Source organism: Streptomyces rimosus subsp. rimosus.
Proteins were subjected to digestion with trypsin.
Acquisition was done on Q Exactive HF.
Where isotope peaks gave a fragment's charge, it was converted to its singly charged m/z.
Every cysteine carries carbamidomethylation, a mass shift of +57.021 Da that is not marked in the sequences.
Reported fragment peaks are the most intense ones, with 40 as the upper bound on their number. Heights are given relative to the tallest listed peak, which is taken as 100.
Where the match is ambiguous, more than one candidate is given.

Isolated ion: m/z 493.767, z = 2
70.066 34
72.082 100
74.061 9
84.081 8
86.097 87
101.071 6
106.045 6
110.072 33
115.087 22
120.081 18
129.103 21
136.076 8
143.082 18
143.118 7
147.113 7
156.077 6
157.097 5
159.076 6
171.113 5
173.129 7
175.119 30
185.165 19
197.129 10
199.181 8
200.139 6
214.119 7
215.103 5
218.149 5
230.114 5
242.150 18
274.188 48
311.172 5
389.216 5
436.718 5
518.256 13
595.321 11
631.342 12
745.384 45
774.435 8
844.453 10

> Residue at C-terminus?
The residue is arginine (R).

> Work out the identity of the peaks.
175.119 [y1+]; 274.188 [y2+]; 389.216 [y3+]; 518.256 [y4+]; 631.342 [y5+]; 745.384 [y6+]; 844.453 [y7+]; 143.082 [b2+]; 242.150 [b3+]; 115.087 [a2+]; 143.118 [internal AV-CO]; 171.113 [internal AV]; 214.119 [internal VN]; 215.103 [internal DV]; 72.082 [immonium V]; 86.097 [immonium L/I]

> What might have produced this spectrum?
AAVNIEDVR [high]

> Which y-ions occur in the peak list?
y1, y2, y3, y4, y5, y6 and y7.

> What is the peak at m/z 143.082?
Peak at m/z 143.082, assigned b2+: the first 2 residues (AA), charge 1+.

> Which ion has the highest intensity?
The peak at m/z 72.082 is the ion immonium V, which here means the immonium ion of valine.